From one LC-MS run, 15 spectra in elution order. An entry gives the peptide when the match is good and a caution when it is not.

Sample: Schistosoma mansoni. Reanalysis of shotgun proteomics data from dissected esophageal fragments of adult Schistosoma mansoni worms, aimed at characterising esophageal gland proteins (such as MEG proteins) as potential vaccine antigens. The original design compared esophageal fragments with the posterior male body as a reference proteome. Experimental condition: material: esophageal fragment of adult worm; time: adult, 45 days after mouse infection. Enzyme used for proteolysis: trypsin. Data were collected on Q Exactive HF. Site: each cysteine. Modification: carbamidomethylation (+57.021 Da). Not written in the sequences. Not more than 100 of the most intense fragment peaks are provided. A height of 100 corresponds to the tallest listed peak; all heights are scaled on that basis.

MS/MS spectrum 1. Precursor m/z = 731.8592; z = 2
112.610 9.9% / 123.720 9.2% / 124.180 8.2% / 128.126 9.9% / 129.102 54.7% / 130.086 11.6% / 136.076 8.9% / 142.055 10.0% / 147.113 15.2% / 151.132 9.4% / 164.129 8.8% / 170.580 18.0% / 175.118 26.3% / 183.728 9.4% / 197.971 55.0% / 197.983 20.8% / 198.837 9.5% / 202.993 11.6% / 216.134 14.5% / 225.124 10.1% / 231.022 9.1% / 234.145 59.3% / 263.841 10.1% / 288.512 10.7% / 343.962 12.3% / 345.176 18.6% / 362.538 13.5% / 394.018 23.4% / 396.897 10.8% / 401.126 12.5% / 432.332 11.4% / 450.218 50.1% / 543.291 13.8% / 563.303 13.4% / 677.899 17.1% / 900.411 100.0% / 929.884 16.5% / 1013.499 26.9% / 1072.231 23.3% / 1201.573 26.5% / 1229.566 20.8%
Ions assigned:
900.411	b8
234.145	y2
129.102	y1-H2O
450.218	y4
1013.499	b9
1201.573	a11
1229.566	b11
345.176	y3-H2O
147.113	y1
216.134	y2-H2O
543.291	b5
563.303	y5
130.086	y1-NH3
Interpretation: ARDTVNNELSESK
Estimated probability: 0.90

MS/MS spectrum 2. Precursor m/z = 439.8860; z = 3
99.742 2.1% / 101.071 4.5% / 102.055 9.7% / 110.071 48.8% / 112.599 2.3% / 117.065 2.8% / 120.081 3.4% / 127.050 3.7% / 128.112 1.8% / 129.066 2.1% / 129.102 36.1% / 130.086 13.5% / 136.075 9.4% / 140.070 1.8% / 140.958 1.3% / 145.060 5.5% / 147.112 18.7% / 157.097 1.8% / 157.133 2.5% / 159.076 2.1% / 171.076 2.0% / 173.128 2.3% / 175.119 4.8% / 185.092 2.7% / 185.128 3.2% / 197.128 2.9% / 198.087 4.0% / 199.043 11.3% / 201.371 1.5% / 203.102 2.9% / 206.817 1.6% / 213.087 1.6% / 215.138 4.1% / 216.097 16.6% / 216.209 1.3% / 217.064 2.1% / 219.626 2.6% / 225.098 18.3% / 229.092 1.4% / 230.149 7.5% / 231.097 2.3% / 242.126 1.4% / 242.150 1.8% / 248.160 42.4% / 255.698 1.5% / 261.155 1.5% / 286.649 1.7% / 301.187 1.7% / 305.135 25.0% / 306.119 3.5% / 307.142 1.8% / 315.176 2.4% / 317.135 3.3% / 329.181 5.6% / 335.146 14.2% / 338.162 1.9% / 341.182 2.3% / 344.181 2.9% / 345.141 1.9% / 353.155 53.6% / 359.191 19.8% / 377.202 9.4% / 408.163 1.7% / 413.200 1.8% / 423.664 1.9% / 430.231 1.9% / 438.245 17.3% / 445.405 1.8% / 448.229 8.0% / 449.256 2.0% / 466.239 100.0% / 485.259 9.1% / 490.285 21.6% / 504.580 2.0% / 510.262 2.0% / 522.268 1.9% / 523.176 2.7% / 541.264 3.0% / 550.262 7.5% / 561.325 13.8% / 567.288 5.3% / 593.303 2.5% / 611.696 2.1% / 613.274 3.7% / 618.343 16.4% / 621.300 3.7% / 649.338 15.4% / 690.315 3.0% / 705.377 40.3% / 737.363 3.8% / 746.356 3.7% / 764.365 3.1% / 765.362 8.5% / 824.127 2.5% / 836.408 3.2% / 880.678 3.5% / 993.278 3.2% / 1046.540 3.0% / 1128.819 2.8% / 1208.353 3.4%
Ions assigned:
466.239	b4
353.155	b3
110.071	immonium H
248.160	y2
705.377	y7
129.102	y1-H2O
490.285	y4
359.191	y3-H2O
147.112	y1
225.098	b2
438.245	a4
216.097	int(SQ)
618.343	y6
335.146	b3-H2O
561.325	y5
130.086	y1-NH3
102.055	immonium E
377.202	y3
448.229	b4-H2O
230.149	y2-H2O
329.181	int(SQL)
145.060	int(SG)
101.071	immonium Q
198.087	int(SQ-H2O)
127.050	int(SG-H2O)
613.274	b5
185.128	int(AL)
764.365	b8-CH4SO
344.181	int(LET)
203.102	int(ET-CO)
117.065	int(SG-CO)
157.133	int(AL-CO)
231.097	int(ET)
129.066	int(GA)
307.142	b5 2+
242.150	int(QL)
213.087	int(ET-H2O)
Interpretation: HSQLM[Oxidation]SGALETK
Estimated probability: 0.99

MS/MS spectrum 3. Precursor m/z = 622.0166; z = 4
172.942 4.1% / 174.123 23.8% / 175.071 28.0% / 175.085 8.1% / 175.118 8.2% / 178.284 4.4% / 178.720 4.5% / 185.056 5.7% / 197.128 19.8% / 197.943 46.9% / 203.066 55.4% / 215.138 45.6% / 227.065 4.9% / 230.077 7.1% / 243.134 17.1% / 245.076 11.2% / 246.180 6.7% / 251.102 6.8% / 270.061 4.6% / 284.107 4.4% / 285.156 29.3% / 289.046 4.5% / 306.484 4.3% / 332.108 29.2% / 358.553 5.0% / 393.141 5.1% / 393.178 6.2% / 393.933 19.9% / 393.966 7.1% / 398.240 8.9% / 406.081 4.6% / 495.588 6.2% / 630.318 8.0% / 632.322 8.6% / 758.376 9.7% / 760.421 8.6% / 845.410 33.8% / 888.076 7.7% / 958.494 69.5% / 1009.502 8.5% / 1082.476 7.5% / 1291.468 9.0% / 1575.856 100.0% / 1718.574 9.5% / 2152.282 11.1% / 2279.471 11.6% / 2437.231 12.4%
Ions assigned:
203.066	b2
332.108	b3
175.071	a2
760.421	y6
632.322	y5
246.180	y2
185.056	b2-H2O
Interpretation: SDELEDNDYDNGDKDKEEQVK
Estimated probability: 0.90

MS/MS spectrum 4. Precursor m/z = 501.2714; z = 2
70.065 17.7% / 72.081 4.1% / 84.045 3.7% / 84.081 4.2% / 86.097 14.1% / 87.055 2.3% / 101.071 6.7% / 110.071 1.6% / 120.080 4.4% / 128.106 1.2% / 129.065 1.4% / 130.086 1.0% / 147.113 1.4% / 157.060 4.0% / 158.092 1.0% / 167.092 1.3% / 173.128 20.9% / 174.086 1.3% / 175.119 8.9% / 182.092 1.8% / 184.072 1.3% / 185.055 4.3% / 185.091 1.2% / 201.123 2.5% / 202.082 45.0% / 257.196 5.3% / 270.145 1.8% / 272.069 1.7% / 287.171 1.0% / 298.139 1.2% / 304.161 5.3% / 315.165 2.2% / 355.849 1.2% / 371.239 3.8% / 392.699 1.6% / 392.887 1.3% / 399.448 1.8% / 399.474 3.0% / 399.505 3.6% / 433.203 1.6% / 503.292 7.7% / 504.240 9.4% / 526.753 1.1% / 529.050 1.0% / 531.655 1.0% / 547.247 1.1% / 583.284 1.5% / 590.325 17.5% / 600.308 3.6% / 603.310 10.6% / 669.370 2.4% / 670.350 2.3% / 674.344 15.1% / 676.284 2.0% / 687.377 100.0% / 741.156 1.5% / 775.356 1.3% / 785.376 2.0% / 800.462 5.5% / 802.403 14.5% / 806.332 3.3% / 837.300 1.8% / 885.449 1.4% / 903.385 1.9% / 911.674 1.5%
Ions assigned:
687.377	y7
202.082	b2
70.065	immonium P
590.325	y6
86.097	immonium L/I
175.119	y1
503.292	y5
800.462	y8
185.055	b2-NH3
72.081	immonium V
669.370	y7-H2O
670.350	y7-NH3
87.055	immonium N
315.165	b3
174.086	a2
184.072	b2-H2O
185.091	int(PS)
298.139	b3-NH3
287.171	a3
158.092	y1-NH3
Interpretation: SNLPSSVAAR
Estimated probability: 0.99
Another precursor seems to contribute: SIQAVAEER (2+, m/z 501.76): b2 201.123, y2 304.161, y3 433.203, y4 504.240, y5 603.310, y6 674.344, y7 802.403

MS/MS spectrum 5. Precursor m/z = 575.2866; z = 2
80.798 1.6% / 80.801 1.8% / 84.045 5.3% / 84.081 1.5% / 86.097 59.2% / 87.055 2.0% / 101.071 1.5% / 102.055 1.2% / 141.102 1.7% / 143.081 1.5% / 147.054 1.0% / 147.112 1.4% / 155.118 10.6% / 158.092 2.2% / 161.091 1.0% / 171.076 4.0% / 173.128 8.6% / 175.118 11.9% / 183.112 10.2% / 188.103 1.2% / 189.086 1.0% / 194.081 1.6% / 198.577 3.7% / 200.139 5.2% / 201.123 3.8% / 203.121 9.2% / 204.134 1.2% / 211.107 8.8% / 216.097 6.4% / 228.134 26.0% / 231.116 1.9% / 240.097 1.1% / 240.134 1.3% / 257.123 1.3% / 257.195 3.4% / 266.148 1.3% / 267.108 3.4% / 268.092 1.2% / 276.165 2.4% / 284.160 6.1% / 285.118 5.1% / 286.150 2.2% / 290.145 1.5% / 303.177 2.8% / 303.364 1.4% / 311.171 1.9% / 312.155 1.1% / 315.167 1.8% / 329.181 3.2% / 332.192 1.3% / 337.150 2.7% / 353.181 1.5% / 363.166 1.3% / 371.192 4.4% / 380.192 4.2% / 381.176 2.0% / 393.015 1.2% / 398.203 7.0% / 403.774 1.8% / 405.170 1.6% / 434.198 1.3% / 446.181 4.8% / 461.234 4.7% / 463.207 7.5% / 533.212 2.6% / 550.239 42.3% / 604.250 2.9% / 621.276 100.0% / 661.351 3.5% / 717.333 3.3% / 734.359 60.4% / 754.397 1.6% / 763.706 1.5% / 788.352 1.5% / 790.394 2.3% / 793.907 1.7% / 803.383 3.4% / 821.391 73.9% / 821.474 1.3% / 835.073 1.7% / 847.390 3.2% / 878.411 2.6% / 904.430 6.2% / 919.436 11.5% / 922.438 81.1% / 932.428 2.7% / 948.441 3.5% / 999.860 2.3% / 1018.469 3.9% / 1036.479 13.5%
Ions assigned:
621.276	y5
922.438	y8
821.391	y7
734.359	y6
86.097	immonium L/I
550.239	y4
228.134	b2
1036.479	y9
175.118	y1
183.112	int(SL-H2O)
211.107	b2-NH3
173.128	int(SL-CO)
463.207	y3
398.203	b4-H2O
216.097	int(NT)
904.430	y8-H2O
84.045	immonium Q-NH3
200.139	a2
446.181	y3-NH3
171.076	int(TS-H2O)
1018.469	y9-H2O
201.123	int(SL)
803.383	y7-H2O
717.333	y6-NH3
329.181	b3
847.390	b8
604.250	y5-NH3
303.177	y2
533.212	y4-NH3
158.092	y1-NH3
286.150	y2-NH3
87.055	immonium N
311.171	b3-H2O
101.071	immonium Q
188.103	int(NT-CO)
312.155	b3-NH3
161.091	int(TS-CO)
189.086	int(TS)
Interpretation: LNTSLASCQR
Estimated probability: 0.99
Another precursor seems to contribute: VMEESIEQGK (2+, m/z 575.28): y1 147.112, y2 204.134, b2 231.116, y3 332.192, y4 461.234, y6 661.351, y7 790.394, y8 919.436

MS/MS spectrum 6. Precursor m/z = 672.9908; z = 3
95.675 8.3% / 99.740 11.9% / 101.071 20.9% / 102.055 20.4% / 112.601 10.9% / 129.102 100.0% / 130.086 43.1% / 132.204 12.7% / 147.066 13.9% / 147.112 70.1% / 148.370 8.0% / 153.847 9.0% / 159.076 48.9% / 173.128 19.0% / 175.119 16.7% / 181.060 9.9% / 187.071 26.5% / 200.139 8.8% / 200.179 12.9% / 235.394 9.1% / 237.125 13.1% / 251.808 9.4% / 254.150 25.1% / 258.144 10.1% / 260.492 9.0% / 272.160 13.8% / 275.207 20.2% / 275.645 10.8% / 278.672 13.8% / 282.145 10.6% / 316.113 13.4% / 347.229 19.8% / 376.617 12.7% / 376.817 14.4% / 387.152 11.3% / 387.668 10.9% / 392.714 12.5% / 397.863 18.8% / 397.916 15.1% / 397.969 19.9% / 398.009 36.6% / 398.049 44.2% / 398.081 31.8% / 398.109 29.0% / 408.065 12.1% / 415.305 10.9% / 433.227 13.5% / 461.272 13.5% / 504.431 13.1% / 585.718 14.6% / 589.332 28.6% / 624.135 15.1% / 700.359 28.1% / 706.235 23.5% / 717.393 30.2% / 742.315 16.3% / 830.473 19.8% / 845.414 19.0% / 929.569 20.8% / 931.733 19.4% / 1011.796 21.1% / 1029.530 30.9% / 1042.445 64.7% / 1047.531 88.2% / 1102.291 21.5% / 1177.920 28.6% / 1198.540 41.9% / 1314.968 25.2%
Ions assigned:
129.102	y1-H2O
147.112	y1
130.086	y1-NH3
717.393	y6
589.332	y5
700.359	y6-NH3
101.071	immonium Q
102.055	immonium E
347.229	y3
830.473	y7
742.315	b6
461.272	y4
Interpretation: DKTHMETSEQLQQNSLK
Estimated probability: 0.90

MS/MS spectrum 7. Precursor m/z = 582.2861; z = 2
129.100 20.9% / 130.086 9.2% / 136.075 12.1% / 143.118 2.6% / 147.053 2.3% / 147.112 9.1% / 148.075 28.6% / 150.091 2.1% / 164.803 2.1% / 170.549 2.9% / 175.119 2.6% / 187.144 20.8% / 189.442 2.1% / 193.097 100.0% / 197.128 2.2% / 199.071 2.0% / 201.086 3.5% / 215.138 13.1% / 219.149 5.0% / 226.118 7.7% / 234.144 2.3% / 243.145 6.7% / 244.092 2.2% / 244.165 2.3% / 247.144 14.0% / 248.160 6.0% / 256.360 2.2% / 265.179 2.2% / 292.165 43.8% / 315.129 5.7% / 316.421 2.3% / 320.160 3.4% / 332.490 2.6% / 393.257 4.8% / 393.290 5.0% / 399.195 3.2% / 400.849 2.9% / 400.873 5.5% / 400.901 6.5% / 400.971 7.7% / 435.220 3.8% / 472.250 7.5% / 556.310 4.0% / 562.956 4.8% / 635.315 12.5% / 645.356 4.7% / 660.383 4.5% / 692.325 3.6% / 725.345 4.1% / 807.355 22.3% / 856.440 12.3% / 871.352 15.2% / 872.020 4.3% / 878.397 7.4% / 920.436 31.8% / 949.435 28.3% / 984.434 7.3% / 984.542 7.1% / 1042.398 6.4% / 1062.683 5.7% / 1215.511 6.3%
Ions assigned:
949.435	y8
187.144	a2
215.138	b2
635.315	y5
136.075	immonium Y
472.250	y4
878.397	y7
692.325	b6
175.119	y1
197.128	b2-H2O
Interpretation: TLANEYPAER
Estimated probability: 0.99

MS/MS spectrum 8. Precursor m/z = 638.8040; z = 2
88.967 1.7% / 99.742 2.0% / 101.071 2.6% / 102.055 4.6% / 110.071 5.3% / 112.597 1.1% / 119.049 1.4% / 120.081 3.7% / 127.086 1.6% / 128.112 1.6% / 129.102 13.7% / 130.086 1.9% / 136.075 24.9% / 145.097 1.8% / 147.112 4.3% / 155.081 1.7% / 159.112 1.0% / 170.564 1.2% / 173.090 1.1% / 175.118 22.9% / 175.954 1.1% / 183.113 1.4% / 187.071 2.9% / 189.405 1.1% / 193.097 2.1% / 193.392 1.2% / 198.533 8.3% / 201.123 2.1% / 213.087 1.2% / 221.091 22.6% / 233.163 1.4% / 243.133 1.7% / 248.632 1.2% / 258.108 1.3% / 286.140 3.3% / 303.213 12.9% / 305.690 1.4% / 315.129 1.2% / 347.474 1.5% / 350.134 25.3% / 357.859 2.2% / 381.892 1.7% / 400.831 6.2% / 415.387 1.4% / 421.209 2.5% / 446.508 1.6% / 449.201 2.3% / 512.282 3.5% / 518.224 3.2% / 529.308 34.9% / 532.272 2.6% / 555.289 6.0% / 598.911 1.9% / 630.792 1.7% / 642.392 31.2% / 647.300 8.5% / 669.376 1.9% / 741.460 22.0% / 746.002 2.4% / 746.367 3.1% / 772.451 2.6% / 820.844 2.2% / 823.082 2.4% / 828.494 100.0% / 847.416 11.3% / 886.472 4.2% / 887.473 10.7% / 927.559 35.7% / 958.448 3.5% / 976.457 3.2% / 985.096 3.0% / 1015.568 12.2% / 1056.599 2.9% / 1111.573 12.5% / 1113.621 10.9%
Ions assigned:
175.118	y1
847.416	y7
647.300	y5
102.055	immonium E
958.448	y8-H2O
976.457	y8
746.367	y6
101.071	immonium Q
532.272	y4
145.097	a2
155.081	b2-H2O
173.090	b2
Interpretation: ATQETVDDLER
Estimated probability: 0.90

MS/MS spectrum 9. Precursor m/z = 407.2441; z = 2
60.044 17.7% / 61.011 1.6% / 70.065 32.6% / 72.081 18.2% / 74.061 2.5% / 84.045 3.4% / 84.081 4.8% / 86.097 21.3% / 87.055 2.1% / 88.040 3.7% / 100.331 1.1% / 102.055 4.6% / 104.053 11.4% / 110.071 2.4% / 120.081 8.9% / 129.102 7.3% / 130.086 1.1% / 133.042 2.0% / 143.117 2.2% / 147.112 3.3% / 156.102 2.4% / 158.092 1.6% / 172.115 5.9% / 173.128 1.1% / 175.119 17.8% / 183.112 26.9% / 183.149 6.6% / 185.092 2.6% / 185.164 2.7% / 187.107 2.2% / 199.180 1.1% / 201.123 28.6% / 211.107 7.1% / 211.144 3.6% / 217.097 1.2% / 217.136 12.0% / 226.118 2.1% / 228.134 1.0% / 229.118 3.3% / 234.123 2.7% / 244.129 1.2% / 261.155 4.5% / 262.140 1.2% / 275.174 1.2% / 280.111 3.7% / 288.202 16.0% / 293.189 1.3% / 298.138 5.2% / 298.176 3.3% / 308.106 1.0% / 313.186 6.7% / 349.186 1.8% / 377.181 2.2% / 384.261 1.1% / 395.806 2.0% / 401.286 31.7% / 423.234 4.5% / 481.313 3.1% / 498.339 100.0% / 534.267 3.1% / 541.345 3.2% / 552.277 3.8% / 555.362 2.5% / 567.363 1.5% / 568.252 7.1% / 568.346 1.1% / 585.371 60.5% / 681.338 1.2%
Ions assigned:
498.339	y4
585.371	y5
70.065	immonium P
401.286	y3
201.123	a2
86.097	immonium L/I
72.081	immonium V
175.119	y1
60.044	immonium S
288.202	y2
211.107	b2-H2O
183.149	int(PL-CO)
298.138	b3-H2O
102.055	a1
211.144	int(PL)
84.045	immonium E-H2O
229.118	b2
298.176	int(SPL)
481.313	y4-NH3
185.092	int(SP)
187.107	int(VS)
158.092	y1-NH3
567.363	y5-H2O
293.189	y5 2+
568.346	y5-NH3
384.261	y3-NH3
Interpretation: EVSPLIR
Estimated probability: 0.95

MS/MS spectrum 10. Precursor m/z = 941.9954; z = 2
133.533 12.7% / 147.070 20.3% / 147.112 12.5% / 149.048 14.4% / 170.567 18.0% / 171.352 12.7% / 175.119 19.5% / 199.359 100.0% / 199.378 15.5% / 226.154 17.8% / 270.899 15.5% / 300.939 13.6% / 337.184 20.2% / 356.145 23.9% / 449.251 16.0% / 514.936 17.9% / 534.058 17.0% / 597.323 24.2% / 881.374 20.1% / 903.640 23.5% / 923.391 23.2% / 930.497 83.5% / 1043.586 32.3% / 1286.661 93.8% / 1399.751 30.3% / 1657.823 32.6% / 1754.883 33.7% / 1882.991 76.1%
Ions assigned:
1286.661	y11
930.497	y8
1882.991	precursor
1754.883	y15
1657.823	y14
1043.586	y9
1399.751	y12
597.323	b5
356.145	int(PEE)
337.184	b3-H2O
226.154	b2
147.112	y1
Interpretation: KPEEINELGVNDELRK
Estimated probability: 0.90

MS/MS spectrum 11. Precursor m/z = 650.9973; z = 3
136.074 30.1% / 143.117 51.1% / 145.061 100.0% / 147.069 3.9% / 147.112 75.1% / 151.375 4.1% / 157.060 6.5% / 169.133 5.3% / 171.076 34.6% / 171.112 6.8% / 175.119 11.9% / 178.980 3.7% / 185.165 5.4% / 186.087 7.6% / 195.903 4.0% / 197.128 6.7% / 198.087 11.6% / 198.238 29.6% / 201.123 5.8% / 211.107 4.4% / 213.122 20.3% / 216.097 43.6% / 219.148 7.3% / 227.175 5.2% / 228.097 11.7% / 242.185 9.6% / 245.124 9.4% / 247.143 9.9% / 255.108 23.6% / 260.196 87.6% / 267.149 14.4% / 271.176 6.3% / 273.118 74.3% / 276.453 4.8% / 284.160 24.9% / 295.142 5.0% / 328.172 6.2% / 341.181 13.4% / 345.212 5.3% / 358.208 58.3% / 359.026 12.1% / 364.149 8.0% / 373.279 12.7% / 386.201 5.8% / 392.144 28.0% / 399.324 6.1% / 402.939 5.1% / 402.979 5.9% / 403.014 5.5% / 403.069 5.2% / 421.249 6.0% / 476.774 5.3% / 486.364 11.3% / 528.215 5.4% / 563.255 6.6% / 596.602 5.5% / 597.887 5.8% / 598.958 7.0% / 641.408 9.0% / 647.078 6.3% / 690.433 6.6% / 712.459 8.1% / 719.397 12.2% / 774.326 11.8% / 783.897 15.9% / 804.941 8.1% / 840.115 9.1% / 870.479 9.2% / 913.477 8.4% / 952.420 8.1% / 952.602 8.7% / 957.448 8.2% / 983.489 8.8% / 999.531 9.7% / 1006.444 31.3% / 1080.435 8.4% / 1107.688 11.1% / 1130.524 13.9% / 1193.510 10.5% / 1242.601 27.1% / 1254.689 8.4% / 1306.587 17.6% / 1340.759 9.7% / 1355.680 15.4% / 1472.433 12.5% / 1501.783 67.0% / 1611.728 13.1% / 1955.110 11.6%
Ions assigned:
145.061	b2
260.196	y2
147.112	y1
273.118	b4
1501.783	y13-CH4SO
358.208	a5
216.097	b3
255.108	b4-H2O
373.279	y3
198.087	b3-H2O
486.364	y4
1107.688	y10-CH4SO
242.185	y2-H2O
245.124	a4
712.459	y6
186.087	int(GAG)
386.201	b5
Interpretation: SGAGICSM[Oxidation]GVM[Oxidation]RPELIIK
Estimated probability: 0.99

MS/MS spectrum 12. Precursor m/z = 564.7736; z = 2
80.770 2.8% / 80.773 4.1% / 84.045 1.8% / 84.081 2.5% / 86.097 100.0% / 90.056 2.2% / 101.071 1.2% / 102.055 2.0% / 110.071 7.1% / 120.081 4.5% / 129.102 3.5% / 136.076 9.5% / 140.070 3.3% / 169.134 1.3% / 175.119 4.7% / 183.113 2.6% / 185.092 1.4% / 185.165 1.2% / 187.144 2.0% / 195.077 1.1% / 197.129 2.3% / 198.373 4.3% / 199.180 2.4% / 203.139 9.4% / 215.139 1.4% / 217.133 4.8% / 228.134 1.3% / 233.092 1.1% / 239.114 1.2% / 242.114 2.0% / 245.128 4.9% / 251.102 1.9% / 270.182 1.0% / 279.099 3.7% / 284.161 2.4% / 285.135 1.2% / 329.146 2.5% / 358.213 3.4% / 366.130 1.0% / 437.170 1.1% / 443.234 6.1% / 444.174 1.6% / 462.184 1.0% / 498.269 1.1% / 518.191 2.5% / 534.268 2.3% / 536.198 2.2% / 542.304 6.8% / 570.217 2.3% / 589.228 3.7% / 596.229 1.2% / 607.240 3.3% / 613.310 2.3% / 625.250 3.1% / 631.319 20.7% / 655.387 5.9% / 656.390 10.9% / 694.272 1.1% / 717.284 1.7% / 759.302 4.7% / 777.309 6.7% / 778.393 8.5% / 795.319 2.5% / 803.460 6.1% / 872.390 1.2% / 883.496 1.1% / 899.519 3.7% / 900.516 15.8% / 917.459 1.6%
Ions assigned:
86.097	immonium L/I
136.076	immonium Y
203.139	y2
279.099	b2
607.240	b6-H2O
625.250	b6
795.319	b8-H2O
197.129	int(TL-H2O)
536.198	b5-H2O
90.056	y1
187.144	int(TL-CO)
251.102	a2
215.139	int(TL)
694.272	b7-H2O
366.130	b3
Interpretation: YDSSTASTLIA
Estimated probability: 0.99
Another precursor seems to contribute: INPFLVGPNR (2+, m/z 563.82): y1 175.119, b2 228.134, y4 443.234, y5 542.304, y6 655.387, y8 899.519

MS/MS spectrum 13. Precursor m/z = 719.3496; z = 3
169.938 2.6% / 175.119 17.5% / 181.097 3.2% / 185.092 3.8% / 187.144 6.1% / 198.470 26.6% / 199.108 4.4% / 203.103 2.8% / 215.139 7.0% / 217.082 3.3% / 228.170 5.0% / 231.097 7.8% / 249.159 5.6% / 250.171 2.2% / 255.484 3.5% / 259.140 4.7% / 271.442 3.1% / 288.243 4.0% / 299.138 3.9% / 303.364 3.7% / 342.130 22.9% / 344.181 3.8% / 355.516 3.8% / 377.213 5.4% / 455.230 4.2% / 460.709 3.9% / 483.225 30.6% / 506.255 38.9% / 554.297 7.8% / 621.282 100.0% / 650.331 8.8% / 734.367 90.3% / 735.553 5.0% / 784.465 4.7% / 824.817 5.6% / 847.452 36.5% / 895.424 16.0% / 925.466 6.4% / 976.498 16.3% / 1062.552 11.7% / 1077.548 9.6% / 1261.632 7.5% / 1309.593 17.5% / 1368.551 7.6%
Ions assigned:
621.282	y5
734.367	y6
506.255	y4
847.452	y7
342.130	int(PED)
175.119	y1
1309.593	b11
976.498	y8
895.424	b7
1077.548	y9
554.297	b4
231.097	int(TE)
1261.632	y11
377.213	y3
228.170	b2
259.140	y2-NH3
455.230	int(KYY)
185.092	int(PS)
344.181	int(TEL)
203.103	int(TT)
Interpretation: VKYYPEDPSTELIDETTR
Estimated probability: 0.99

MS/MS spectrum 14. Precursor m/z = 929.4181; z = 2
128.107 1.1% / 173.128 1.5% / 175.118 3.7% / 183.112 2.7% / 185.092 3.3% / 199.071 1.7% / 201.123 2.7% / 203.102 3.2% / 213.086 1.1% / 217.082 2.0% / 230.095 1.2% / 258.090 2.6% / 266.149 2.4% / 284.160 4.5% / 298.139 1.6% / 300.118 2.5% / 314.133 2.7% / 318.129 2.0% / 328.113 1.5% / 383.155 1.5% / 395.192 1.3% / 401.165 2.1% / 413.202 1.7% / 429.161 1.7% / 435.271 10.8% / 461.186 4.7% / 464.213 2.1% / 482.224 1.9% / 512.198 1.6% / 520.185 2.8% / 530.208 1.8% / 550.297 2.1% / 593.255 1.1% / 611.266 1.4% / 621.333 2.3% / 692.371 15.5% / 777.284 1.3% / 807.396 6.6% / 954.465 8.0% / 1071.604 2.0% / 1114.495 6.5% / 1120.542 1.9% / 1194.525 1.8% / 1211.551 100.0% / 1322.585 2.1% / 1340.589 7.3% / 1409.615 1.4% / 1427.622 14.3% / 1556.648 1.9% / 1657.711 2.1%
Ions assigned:
1211.551	y10
692.371	y6
1427.622	y12
435.271	y3
954.465	y8
1340.589	y11
807.396	y7
1114.495	y9
284.160	b3-H2O
175.118	y1
185.092	int(TT-H2O)
203.102	int(TT)
520.185	int(PCFD)
183.112	b2-H2O
314.133	int(SEP)
201.123	b2
258.090	int(PC)
300.118	int(TES-H2O)
621.333	y5
550.297	y4
1657.711	y14
1322.585	y11-H2O
217.082	int(ES)
318.129	int(TES)
1194.525	y10-NH3
199.071	int(ES-H2O)
413.202	b4-H2O
173.128	a2
1409.615	y12-H2O
230.095	int(PC-CO)
Interpretation: VTTESEPCFDAADFIR
Estimated probability: 0.99

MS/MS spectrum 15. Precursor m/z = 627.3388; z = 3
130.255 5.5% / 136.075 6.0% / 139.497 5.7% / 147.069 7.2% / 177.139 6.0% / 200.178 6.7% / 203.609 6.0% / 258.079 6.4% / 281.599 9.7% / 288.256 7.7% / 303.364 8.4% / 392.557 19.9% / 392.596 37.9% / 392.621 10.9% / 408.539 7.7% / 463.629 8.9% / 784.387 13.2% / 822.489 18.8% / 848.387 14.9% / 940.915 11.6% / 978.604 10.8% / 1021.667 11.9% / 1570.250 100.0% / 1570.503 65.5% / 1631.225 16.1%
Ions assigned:
822.489	b7
848.387	y6
784.387	y6-CH4SO
136.075	immonium Y
Interpretation: VPLWIVNPLYYM[Oxidation]VEK
Estimated probability: 0.60